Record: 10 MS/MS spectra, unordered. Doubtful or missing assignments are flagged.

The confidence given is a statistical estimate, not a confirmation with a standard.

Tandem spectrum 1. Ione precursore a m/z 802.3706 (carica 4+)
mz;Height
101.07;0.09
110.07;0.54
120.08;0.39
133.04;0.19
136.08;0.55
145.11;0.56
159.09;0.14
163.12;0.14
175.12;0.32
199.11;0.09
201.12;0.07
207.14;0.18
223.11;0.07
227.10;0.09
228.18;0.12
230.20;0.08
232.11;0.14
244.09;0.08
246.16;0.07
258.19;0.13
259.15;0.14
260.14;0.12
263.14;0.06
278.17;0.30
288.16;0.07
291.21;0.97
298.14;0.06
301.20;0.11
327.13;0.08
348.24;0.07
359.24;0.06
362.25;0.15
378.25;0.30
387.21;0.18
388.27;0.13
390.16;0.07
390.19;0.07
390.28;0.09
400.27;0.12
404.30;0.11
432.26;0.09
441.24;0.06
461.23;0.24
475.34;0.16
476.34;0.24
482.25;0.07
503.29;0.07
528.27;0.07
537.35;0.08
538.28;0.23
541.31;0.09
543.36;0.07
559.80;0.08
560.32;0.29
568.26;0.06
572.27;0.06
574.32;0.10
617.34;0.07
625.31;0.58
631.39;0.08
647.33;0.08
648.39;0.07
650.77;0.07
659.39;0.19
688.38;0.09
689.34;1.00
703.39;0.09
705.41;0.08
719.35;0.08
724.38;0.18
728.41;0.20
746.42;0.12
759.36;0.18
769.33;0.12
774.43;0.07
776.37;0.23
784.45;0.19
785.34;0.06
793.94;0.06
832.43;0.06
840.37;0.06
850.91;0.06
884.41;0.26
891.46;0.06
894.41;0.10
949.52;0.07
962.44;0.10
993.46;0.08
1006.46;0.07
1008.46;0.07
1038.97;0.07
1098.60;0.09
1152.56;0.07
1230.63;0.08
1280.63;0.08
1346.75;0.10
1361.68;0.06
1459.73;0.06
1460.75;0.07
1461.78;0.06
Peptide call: [+144.1021]-ITSGGVSYQDQPWHSEC[+57.0215]FVC[+57.0215]VSC[+57.0215]SK[+144.1021] (99%)
Mods: an iTRAQ 4-plex tag on the N-terminus, carbamidomethylation on C17, carbamidomethylation on C20, carbamidomethylation on C23 and an iTRAQ 4-plex tag on K25
Intensity explained: 43%
Species: Mus musculus
Peaks accounted for: imm Q (101.07) | imm H (110.07) | imm F (120.08) | imm C(cam) (133.04) | imm Y (136.08) | tag ion (145.11) | imm W (159.09) | a1+ (230.20) | b1+ (258.19) | y1+ (291.21) | b2+ (359.24) | y2+ (378.25) | b4+ (503.29) | y3+ (538.28) | b5+ (560.32) | y4+ (625.31) | a6+ (631.39) | b6+ (659.39) | y5+ (724.38) | b7-H2O+ (728.41) | b7+ (746.42) | b14++ (850.91) | y6+ (884.41) | b17++ (1038.97) | b10+ (1152.56) | b11+ (1280.63)

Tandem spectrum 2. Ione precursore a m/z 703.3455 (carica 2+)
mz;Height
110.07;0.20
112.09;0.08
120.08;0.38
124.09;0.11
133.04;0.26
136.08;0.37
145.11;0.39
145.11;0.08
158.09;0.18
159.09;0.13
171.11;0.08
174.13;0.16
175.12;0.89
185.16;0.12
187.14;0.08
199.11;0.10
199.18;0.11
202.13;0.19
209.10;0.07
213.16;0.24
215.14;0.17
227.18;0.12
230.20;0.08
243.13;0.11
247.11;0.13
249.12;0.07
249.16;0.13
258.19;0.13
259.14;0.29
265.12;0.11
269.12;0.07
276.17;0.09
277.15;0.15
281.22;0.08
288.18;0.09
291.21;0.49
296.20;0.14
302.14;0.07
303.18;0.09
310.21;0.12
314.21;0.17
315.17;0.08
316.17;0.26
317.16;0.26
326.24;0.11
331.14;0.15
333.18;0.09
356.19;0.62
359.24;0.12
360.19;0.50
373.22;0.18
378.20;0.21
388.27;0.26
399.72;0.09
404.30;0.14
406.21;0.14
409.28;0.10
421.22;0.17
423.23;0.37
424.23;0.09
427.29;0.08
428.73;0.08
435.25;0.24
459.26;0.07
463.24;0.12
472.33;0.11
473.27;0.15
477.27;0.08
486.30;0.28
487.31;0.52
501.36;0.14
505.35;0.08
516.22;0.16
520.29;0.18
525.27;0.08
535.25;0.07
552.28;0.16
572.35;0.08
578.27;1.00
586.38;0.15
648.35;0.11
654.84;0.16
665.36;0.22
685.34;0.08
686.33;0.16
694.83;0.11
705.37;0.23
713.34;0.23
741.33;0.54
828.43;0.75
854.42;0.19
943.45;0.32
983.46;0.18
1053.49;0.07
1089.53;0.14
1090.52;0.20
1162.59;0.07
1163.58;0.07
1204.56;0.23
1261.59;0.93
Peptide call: [+144.1021]-GNFN[+0.9840]YIEFTR (99%)
Mods: an iTRAQ 4-plex tag on the N-terminus and deamidation on N4
Intensity explained: 42%
Peaks accounted for: imm R-NH3 (112.09) | imm F (120.08) | imm Y (136.08) | tag ion (145.11) | y1-NH3+ (158.09) | a1+ (174.13) | y1+ (175.12) | b1+ (202.13) | y2-NH3+ (259.14) | y2+ (276.17) | a2+ (288.18) | b2+ (316.17) | y3-NH3+ (406.21) | y3+ (423.23) | a3+ (435.25) | b3+ (463.24) | y4-NH3+ (535.25) | y4+ (552.28) | b4+ (578.27) | y5+ (665.36) | prec-NH3++ (694.83) | a5+ (713.34) | b5+ (741.33) | y6+ (828.43) | b6+ (854.42) | y7+ (943.45) | b7+ (983.46) | y8+ (1090.52) | y9+ (1204.56)

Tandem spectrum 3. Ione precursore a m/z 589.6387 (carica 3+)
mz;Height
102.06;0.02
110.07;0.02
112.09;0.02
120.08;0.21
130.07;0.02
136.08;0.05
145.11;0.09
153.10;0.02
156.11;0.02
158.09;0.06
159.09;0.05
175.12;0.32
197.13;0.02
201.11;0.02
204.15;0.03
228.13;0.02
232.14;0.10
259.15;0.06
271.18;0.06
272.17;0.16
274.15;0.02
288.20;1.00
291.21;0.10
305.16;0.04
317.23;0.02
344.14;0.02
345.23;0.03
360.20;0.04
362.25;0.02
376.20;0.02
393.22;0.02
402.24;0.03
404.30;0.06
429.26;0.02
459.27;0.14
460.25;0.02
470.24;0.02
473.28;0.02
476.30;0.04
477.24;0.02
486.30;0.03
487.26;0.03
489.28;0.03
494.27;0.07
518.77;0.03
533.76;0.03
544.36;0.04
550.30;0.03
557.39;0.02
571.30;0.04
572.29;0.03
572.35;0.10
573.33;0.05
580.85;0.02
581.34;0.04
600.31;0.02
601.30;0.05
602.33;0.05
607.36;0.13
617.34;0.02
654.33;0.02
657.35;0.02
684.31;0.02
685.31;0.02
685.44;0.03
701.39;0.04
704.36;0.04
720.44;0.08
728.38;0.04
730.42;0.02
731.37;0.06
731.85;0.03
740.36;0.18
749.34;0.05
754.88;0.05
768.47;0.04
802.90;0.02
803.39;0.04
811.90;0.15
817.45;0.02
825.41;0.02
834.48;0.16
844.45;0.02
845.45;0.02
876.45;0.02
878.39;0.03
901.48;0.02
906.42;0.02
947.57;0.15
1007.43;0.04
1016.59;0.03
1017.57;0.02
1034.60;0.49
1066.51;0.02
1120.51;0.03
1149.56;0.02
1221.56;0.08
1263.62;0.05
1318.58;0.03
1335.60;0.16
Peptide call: [+144.1021]-NTLEEIAELQGDIR plus a sodium ion in place of a proton (+21.982 Da), site not determined (90%)
Species: Mus musculus
Peaks accounted for: imm E (102.06) | imm R-NH3 (112.09) | tag ion (145.11) | y1-NH3+ (158.09) | y1+ (175.12) | b1+ (259.15) | y2-NH3+ (271.18) | y2+ (288.20) | b2+ (360.20) | y4+ (460.25) | b3+ (473.28) | y9++ (518.77) | b4+ (602.33) | y6+ (701.39) | y12++ (704.36) | b5+ (731.37) | y13++ (754.88) | b6+ (844.45) | y8-NH3+ (906.42) | b8+ (1066.51)

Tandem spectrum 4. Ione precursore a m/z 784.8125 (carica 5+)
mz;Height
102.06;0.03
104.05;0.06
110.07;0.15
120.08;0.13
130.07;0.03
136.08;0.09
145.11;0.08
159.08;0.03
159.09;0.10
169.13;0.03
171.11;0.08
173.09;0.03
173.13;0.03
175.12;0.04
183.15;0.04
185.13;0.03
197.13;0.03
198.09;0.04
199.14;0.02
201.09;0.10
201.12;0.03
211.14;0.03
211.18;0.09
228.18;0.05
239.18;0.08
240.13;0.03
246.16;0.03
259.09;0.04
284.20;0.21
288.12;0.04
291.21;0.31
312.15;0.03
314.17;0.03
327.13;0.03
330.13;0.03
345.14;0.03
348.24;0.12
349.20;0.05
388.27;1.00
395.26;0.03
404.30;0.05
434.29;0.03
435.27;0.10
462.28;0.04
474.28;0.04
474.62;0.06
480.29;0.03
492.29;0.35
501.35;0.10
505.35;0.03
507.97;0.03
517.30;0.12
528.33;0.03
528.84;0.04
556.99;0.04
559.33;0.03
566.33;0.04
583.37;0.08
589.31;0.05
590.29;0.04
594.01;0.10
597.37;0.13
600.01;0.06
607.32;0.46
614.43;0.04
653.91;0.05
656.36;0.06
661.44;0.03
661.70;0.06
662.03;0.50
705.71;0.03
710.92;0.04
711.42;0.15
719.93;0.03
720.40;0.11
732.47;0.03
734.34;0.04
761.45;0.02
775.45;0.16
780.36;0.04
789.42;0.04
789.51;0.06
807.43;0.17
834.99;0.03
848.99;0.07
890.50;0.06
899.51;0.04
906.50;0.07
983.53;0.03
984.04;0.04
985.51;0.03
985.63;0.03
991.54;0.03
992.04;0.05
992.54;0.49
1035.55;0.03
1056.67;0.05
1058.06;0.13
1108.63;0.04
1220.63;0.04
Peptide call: [+144.1021]-TIGTK[+144.1021]PVAHIDQFTADMLGSAELAEEVSLN[+0.9840]GSGK[+144.1021] (99%)
Mods: an iTRAQ 4-plex tag on the N-terminus, an iTRAQ 4-plex tag on K5, deamidation on N30 and an iTRAQ 4-plex tag on K34
Intensity explained: 73%
Species: Mus musculus
Peaks accounted for: imm E (102.06) | imm M (104.05) | imm H (110.07) | imm F (120.08) | tag ion (145.11) | internal GT (159.08) | internal PV-CO (169.13) | internal IG (171.11) | internal TA (173.09) | internal SL-CO (173.13) | internal LA (185.13) | internal PV (197.13) | internal AE (201.09) | internal SL (201.12) | b1+ (246.16) | internal EE (259.09) | internal TAD (288.12) | y1+ (291.21) | internal AEL (314.17) | internal AEE (330.13) | internal GSAE (345.14) | y2+ (348.24) | a3+ (388.27) | b5++ (395.26) | y3+ (435.27) | y4-H2O+ (474.28) | b11+++ (474.62) | y4+ (492.29) | internal GTK[+144.1021]P (528.33) | b8++ (528.84) | b13+++ (566.33) | y5-H2O+ (589.31) | y5-NH3+ (590.29) | b9++ (597.37) | b14+++ (600.01) | y5+ (607.32) | b10++ (653.91) | b16+++ (662.03) | b17+++ (705.71) | b11++ (711.42) | y6+ (720.40) | b12++ (775.45) | y7-H2O+ (789.42) | b5+ (789.51) | y7+ (807.43) | b13++ (848.99) | b14-H2O++ (890.50) | b14++ (899.51) | y8+ (906.50) | b16-H2O++ (983.53) | b16-H2O++ iso1 (984.04) | b7+ (985.63) | b16++ (992.54) | y9+ (1035.55) | b8+ (1056.67) | b17++ (1058.06)

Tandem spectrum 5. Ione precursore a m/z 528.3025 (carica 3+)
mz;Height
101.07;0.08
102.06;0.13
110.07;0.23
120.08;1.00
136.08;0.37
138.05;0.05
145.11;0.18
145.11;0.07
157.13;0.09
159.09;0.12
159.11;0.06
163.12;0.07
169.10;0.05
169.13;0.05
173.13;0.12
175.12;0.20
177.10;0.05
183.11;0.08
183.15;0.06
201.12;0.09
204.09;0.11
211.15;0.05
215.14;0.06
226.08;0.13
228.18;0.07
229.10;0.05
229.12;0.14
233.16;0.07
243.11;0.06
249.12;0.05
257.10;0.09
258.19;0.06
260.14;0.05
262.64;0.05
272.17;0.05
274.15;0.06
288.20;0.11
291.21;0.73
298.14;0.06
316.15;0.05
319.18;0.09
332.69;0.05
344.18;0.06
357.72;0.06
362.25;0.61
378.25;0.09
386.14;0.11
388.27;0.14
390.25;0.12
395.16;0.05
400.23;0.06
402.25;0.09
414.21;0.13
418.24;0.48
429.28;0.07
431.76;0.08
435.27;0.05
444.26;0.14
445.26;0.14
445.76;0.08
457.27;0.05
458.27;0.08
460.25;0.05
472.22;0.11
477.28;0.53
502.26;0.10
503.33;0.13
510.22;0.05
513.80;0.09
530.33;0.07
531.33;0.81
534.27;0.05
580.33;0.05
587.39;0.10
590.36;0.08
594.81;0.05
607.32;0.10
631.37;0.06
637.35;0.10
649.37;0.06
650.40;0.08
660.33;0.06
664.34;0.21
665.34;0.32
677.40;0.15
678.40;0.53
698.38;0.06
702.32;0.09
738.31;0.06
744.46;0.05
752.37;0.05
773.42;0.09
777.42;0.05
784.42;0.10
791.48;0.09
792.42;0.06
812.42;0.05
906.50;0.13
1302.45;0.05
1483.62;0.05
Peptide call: [+144.1021]-SSVLFLN[+0.9840]SLDAK[+144.1021] (99%)
Mods: an iTRAQ 4-plex tag on the N-terminus, deamidation on N7 and an iTRAQ 4-plex tag on K12
Intensity explained: 50%
Species: Mus musculus
Peaks accounted for: imm F (120.08) | tag ion (145.11) | internal SL-CO (173.13) | internal SL-H2O (183.11) | internal SL (201.12) | internal LN[+0.9840] (229.12) | y1+ (291.21) | internal LN[+0.9840]S-H2O (298.14) | internal LN[+0.9840]S (316.15) | b2+ (319.18) | y2+ (362.25) | a3+ (390.25) | b3-H2O+ (400.23) | b3+ (418.24) | y3-NH3+ (460.25) | y3+ (477.28) | a4+ (503.33) | b4+ (531.33) | y4+ (590.36) | a5+ (650.40) | y5+ (677.40) | b5+ (678.40) | b6+ (791.48) | y6+ (792.42) | b7+ (906.50)

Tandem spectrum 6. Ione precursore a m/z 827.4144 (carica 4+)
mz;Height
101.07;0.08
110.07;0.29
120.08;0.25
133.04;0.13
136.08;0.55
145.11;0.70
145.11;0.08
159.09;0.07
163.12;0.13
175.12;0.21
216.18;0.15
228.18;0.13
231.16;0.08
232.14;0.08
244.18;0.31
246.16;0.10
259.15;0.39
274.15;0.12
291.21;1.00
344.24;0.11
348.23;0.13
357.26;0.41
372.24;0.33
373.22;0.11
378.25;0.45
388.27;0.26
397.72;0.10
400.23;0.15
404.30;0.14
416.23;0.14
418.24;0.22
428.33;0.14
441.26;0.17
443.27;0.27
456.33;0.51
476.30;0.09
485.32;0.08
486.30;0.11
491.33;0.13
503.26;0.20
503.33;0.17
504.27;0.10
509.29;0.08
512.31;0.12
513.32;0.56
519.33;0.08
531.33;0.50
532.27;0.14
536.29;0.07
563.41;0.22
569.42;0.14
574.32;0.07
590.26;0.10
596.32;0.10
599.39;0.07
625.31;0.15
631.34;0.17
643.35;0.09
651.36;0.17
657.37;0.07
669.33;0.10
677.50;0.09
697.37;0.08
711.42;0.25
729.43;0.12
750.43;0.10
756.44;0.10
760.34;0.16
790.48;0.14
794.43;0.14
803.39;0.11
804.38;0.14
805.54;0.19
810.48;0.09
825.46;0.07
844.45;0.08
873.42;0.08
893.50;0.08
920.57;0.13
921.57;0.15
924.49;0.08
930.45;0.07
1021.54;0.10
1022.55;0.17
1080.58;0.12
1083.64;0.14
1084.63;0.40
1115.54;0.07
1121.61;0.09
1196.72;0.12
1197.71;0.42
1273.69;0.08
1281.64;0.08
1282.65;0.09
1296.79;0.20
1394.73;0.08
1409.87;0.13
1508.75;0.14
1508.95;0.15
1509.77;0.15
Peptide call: [+144.1021]-VGDSPC[+57.0215]IGAGGYADNNLGAVSTTGHGESILK[+144.1021] selected as M+1 (85%); other (15%)
Mods: an iTRAQ 4-plex tag on the N-terminus, carbamidomethylation on C6 and an iTRAQ 4-plex tag on K31
Intensity explained: 24%
Species: Mus musculus
Peaks accounted for: imm H (110.07) | imm C(cam) (133.04) | imm Y (136.08) | tag ion (145.11) | a1+ (216.18) | b1+ (244.18) | y1+ (291.21) | y2+ (404.30) | b3+ (416.23) | b4+ (503.26) | b6+ (760.34) | y6+ (790.48) | b7+ (873.42) | b8+ (930.45) | b11+ (1115.54) | y11+ (1273.69)

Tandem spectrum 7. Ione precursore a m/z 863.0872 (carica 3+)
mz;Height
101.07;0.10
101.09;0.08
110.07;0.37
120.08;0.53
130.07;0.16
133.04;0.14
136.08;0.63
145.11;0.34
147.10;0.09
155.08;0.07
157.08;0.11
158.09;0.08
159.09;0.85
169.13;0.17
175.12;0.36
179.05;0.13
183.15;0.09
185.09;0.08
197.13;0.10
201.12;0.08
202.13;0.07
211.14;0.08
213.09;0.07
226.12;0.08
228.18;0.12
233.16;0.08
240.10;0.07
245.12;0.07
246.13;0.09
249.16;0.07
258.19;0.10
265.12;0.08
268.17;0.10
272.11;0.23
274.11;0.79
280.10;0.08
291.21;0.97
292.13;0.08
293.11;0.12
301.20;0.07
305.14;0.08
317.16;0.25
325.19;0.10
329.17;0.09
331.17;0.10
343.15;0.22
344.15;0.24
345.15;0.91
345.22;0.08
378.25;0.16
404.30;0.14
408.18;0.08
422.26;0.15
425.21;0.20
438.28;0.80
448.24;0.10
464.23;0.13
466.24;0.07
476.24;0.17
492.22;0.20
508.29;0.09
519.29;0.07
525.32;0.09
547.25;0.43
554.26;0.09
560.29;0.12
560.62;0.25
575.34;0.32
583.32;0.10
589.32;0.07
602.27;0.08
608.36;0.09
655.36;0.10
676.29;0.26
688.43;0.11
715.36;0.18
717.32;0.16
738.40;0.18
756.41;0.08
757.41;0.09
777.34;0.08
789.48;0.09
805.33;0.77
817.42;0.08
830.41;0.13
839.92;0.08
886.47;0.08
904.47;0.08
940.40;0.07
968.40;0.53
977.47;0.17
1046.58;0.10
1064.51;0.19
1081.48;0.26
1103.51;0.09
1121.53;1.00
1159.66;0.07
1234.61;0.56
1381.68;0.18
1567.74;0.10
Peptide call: [+144.1021]-GETDEEYLWC[+57.0215]IEQTLHFK[+144.1021] selected as M+1 (99%)
Mods: an iTRAQ 4-plex tag on the N-terminus, carbamidomethylation on C10 and an iTRAQ 4-plex tag on K18
Intensity explained: 40%
Peaks accounted for: imm Q (101.07) | imm H (110.07) | imm F (120.08) | imm C(cam) (133.04) | imm Y (136.08) | tag ion (145.11) | imm W (159.09) | b1+ (202.13) | y1+ (291.21) | b2+ (331.17) | y2+ (438.28) | b4+ (547.25) | y3+ (575.34) | b5+ (676.29) | y4+ (688.43) | a6+ (777.34) | y5+ (789.48) | b6+ (805.33) | a7+ (940.40) | b7+ (968.40) | y7+ (1046.58) | b8+ (1081.48) | y8+ (1159.66)

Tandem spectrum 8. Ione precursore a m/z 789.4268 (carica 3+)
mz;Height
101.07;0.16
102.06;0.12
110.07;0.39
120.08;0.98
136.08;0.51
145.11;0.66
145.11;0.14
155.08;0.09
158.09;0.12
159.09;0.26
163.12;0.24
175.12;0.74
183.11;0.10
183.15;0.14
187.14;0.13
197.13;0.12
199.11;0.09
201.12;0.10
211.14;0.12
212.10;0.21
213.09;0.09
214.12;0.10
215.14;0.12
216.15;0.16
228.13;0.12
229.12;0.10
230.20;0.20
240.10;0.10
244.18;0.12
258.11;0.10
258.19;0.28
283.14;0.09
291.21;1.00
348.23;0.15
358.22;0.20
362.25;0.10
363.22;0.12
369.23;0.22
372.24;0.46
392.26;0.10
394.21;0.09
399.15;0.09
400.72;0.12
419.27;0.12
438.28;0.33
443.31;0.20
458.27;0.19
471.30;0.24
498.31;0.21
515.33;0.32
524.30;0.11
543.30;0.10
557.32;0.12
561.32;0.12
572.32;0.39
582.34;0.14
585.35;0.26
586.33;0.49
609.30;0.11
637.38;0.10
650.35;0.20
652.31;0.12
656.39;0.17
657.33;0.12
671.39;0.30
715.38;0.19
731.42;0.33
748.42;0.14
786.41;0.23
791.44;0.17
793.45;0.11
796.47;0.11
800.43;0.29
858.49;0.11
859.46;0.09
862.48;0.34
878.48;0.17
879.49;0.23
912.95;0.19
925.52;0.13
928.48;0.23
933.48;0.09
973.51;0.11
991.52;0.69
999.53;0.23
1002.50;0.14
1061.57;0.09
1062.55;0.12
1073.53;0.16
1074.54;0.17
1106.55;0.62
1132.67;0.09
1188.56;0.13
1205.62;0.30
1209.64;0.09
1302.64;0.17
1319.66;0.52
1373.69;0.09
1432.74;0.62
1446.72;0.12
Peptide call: [+144.1021]-AFPTLGFLALDASQHSSLSTR selected as M+3 (99%)
Mods: an iTRAQ 4-plex tag on the N-terminus
Intensity explained: 25%
Species: Mus musculus
Peaks accounted for: imm Q (101.07) | imm H (110.07) | imm F (120.08) | tag ion (145.11) | y1-NH3+ (158.09) | y1+ (175.12) | b1+ (216.15) | b2+ (363.22) | y7++ (394.21) | y4-H2O+ (458.27) | b4-H2O+ (543.30) | b4+ (561.32) | y6+ (650.35) | b5-H2O+ (656.39) | b6+ (731.42) | b7+ (878.48) | b7+ iso1 (879.49) | y9+ (1002.50) | y10+ (1073.53) | y10+ iso1 (1074.54) | y11+ (1188.56)

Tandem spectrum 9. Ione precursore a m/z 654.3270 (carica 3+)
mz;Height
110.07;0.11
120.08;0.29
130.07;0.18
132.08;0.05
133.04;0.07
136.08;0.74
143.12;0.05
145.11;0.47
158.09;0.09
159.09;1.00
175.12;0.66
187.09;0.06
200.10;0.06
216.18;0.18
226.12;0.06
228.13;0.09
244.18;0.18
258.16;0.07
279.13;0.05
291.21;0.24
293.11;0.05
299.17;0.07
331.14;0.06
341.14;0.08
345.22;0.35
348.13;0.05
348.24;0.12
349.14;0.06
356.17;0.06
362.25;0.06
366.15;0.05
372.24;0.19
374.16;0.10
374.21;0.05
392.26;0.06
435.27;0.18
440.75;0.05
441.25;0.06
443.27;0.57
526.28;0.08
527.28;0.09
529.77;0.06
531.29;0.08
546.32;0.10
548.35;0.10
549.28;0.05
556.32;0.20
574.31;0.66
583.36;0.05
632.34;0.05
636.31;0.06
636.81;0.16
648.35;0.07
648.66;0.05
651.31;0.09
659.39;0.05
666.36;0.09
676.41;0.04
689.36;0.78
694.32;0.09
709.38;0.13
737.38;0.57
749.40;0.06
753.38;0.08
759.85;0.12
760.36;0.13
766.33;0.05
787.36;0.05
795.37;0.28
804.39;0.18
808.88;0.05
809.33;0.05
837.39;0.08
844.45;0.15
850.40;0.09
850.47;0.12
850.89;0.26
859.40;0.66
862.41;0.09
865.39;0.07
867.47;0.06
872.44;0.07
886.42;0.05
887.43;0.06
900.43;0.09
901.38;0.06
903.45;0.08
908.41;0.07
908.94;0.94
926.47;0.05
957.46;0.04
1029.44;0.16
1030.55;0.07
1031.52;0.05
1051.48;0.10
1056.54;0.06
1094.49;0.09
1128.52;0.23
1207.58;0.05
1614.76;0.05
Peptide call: no confident match

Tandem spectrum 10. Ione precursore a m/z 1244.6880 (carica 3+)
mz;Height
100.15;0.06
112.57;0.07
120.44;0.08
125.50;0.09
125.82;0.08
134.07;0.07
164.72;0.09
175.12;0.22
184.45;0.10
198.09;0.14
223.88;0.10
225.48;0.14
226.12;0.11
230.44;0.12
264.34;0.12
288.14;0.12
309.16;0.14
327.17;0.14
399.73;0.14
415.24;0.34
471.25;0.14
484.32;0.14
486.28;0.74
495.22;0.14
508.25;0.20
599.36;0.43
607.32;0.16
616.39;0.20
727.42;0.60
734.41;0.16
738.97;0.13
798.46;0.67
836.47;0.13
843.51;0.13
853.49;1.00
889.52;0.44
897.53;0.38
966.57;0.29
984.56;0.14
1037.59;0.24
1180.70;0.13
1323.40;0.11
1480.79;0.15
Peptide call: [+144.1021]-AQAALQAVSAVQSGNLSLPGATANEGTLLPGQSPVLR selected as M+1 (85%); other (15%)
Mods: an iTRAQ 4-plex tag on the N-terminus
Intensity explained: 61%
Species: Mus musculus
Peaks accounted for: y1+ (175.12) | internal PGA (226.12) | internal PGAT (327.17) | b3+ (415.24) | y4+ (484.32) | b4+ (486.28) | b5+ (599.36) | b6+ (727.42) | b7+ (798.46) | y8-NH3+ (836.47) | y8+ (853.49) | b8+ (897.53) | y9+ (966.57) | b9+ (984.56) | b10-H2O+ (1037.59) | y11+ (1180.70)

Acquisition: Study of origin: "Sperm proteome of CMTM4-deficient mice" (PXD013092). Derived from Mus musculus. Sample details: material: sperm; itraq mix: Cmtm4 knockout and wild type. The enzyme used for digestion was trypsin. The experiment used Q Exactive as its mass spectrometer.